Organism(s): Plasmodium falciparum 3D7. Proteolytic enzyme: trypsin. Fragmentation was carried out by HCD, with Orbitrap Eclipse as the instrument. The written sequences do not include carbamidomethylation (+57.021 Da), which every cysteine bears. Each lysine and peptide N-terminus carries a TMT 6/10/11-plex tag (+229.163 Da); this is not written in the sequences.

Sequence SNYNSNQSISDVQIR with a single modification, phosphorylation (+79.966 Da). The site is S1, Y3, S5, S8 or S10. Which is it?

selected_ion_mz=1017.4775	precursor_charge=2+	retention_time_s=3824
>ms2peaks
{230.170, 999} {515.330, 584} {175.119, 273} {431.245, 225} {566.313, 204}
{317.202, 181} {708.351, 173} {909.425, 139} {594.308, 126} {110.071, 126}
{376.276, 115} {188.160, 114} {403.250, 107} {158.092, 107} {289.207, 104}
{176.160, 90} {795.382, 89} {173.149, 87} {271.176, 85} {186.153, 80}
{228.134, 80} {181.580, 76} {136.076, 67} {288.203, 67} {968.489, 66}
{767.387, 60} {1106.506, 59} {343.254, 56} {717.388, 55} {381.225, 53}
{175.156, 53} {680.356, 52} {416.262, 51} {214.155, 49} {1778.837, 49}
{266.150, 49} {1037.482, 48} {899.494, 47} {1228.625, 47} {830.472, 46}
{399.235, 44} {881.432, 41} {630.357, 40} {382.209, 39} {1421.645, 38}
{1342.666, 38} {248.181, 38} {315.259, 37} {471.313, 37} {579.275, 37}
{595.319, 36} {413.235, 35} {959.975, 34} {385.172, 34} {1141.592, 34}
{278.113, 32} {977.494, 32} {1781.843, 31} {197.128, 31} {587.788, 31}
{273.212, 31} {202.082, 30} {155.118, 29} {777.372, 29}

The site is S8, that is, SNYNSNQS(+79.97)ISDVQIR. Placement on S8 fits y6 at 717.388 and y7 at 830.472; placement on S10 does not. It is S8, and not S5, that fits b5 at 795.382, b6 at 909.425 and b7 at 1037.482. S8 accounts for b3 at 594.308, b4 at 708.351 and b6 at 909.425, which Y3 cannot do.

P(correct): 99%
Peak labels:
175.119	y1
288.203	y2
416.262	y3
515.330	y4
630.357	y5
717.388	y6
830.472	y7
317.202	b1
431.245	b2
594.308	b3
708.351	b4
795.382	b5
909.425	b6
1037.482	b7
158.092	y1-NH3
271.176	y2-NH3
399.235	y3-NH3
899.494	y8-H3PO4
1141.592	y10-H3PO4
1228.625	y11-H3PO4
1342.666	y12-H3PO4
413.235	b2-H2O
777.372	b5-H2O
1106.506	b8-H3PO4
1421.645	b11-H3PO4
289.207	a1
403.250	a2
566.313	a3
680.356	a4
767.387	a5
881.432	a6
968.489	parent-H3PO4^2
202.082	internal-NS
228.134	internal-VQ
278.113	internal-NY
136.076	imm Y
230.170	whole tag